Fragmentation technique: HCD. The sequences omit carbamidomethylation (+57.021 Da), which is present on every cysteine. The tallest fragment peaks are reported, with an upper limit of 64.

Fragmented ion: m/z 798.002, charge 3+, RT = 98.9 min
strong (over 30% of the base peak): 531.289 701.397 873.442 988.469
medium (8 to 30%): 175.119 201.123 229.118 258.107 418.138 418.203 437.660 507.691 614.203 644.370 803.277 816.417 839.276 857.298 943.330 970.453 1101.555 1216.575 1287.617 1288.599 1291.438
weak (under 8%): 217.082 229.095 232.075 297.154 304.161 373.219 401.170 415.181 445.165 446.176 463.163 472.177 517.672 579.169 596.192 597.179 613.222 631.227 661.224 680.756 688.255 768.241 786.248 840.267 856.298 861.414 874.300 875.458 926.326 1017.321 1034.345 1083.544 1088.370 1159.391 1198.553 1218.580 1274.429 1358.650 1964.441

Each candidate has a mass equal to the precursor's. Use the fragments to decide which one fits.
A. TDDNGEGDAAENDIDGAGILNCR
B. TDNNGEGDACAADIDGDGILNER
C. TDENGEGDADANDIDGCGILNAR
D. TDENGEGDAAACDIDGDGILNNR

B. Series b and y, matched ions: 2 for A, 21 for B, 2 for C and 2 for D.

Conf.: confident
Peak labels: y9 (988.469), y8 (873.442), y4 (531.289), y6 (701.397), y3 (418.203), b13 (1291.438), y11 (1216.575), y10 (1101.555), internal DI-CO (201.123), y7 (816.417), b8 (803.277), y1 (175.119), b9-NH3 (857.298), y5 (644.370), y9-H2O (970.453), internal DACA (418.138), internal AAD (258.107), internal DI (229.118), y12 (1287.617), b6-NH3 (614.203), b9 (874.300), b8-NH3 (786.248), b6 (631.227), b11-NH3 (1088.370), b10 (1034.345), b4 (445.165), b10-NH3 (1017.321), b13-NH3 (1274.429), b2 (217.082), y2 (304.161), y13 (1358.650), b6-H2O (613.222), b9-H2O (856.298), b7 (688.255), b12-NH3 (1159.391), y10-H2O (1083.544), y11-H2O (1198.553), internal AC (232.075), internal NN (229.095), internal ADID (415.181)